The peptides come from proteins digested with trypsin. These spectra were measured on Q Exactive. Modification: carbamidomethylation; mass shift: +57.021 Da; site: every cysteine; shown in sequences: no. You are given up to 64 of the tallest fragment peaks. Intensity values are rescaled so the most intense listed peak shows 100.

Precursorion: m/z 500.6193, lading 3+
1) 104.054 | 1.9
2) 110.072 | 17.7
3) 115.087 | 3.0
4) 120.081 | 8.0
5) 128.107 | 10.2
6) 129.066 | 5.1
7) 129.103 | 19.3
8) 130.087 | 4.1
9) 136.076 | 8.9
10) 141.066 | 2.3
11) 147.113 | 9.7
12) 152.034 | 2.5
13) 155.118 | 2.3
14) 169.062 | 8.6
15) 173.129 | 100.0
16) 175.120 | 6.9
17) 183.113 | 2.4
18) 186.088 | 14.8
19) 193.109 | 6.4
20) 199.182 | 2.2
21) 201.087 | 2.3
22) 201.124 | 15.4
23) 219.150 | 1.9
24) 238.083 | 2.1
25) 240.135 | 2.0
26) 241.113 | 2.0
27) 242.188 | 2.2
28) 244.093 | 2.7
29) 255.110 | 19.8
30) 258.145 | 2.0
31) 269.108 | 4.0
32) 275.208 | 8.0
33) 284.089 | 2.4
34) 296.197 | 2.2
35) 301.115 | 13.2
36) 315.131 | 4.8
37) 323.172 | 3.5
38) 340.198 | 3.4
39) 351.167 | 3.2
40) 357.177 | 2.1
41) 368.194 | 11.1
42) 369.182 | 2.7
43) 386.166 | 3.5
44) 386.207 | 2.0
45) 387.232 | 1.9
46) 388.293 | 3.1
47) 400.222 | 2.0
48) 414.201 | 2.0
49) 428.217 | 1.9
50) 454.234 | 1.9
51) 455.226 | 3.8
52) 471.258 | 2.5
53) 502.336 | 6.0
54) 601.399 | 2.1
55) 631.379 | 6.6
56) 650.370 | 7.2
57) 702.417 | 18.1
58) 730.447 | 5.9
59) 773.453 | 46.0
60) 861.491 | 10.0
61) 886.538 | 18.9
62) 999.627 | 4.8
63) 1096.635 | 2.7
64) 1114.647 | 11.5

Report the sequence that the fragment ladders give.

A precursor at m/z 500.6193 with charge 3+ means a neutral mass of 1498.836 Da.

y ions in order from the C-terminus, measured from water plus a proton (19.018):
y1 147.113: +128.095 = K
y2 275.208: +128.095 = K
y3 388.293: +113.085 = L/I
y4 502.336: +114.043 = N
y5 631.379: +129.043 = E
y6 702.417: +71.038 = A
y7 773.453: +71.036 = A
y8 886.538: +113.085 = L/I
y9 999.627: +113.089 = L/I
y10 1114.647: +115.020 = perhaps D
Step from the final y ion to the whole peptide (MH+): 385.20 = a gap, not read here

b ladder, read from the N-terminal end, beginning with a proton (1.007):
b2 201.124: +200.117 = a gap that fits L/I + S, or T + V (order open)
b3 258.145: +57.021 = G
b4 386.207: +128.062 = Q

Result: [gap 200.117]GQ[gap 115.020]LLAAENLKK, incomplete where a mass is shown. L is written for L/I.

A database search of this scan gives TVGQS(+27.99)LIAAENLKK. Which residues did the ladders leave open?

The gap of 200.117 is TV, calculated 200.116.
The gap of 115.020 is S(+27.99), calculated 115.027.
The peptide's calculated mass is 1498.836 Da.

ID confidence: 90%
Ions assigned: 129.10: y1-H2O; 130.09: y1-NH3; 147.11: y1; 173.13: a2; 183.11: b2-H2O; 186.09: internal GQ; 201.09: internal AE; 201.12: b2; 240.14: b3-H2O; 242.19: internal LK; 244.09: internal QS(+27.99); 258.15: b3; 275.21: y2; 301.12: internal GQS(+27.99); 315.13: internal AEN; 357.18: internal QS(+27.99)L; 368.19: b4-H2O; 369.18: b4-NH3; 386.17: internal AAEN; 386.21: b4; 387.23: y7(2+); 388.29: y3; 414.20: internal GQS(+27.99)L; 428.22: internal AENL; 502.34: y4; 631.38: y5; 650.37: y12(2+); 702.42: y6; 773.45: y7; 886.54: y8; 999.63: y9; 1096.64: y10-H2O; 1114.65: y10